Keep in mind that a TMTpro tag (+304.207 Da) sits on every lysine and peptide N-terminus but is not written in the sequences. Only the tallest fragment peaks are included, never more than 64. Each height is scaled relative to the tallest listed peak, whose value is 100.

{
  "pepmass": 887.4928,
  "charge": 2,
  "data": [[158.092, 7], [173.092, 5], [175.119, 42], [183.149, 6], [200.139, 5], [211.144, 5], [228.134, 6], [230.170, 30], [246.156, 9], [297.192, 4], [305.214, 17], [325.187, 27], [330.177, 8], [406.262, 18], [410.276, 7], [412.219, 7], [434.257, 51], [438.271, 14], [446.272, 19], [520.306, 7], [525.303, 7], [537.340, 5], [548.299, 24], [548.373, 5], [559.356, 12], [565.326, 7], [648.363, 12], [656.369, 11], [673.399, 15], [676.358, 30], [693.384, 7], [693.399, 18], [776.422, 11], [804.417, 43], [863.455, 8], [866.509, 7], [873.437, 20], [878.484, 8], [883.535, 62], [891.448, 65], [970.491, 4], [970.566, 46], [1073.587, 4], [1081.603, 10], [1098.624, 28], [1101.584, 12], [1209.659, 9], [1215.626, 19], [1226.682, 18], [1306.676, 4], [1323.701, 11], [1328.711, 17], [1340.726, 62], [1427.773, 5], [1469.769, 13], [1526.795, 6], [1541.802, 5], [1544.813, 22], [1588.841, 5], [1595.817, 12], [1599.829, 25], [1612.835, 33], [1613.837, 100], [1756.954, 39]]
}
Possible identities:
* ENQQSPINIVTAR, 99%
Precursor error: +0.3 ppm; Intensity explained: 70%
Fragment ions: 891.448: b5+ | 1340.726: y12+ | 883.535: y8+ | 434.257: b1+ | 970.566: y9+ | 804.417: b4+ | 175.119: y1+ | 676.358: b3+ | 1098.624: y10+ | 325.187: PIN internal | 548.299: b2+ | 873.437: b5-H2O+ | 446.272: y4+ | 1215.626: b8+ | 406.262: a1+ | 1226.682: y11+ | 305.214: intact tag | 1328.711: b9+ | 673.399: y6+ | 438.271: PINI internal | 559.356: y5+ | 1101.584: b7+ | 648.363: a3+ | 656.369: y6-NH3+ | 776.422: a4+ | 1323.701: y12-NH3+ | 1081.603: y10-NH3+ | 246.156: y2+ | 1209.659: y11-NH3+ | 863.455: a5+ | 878.484: p-H2O++ | 330.177: y3-NH3+ | 412.219: SPIN internal | 520.306: a2+ | 866.509: y8-NH3+ | 158.092: y1-NH3+ | 228.134: IN internal | 183.149: PI-CO internal | 1427.773: b10+ | 537.340: PINIV internal | 173.092: TA internal | 200.139: IN-CO internal | 211.144: PI internal | 1073.587: a7+ | 970.491: b6-H2O+

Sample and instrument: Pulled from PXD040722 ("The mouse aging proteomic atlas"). Organism of origin: Mus musculus. Recorded for this sample: strain: C57BL/6J; genotype: wild type; mixed in run: ages 6, 15, 24 and 30 months. The protease here was trypsin. For these measurements the instrument was Orbitrap Fusion Lumos.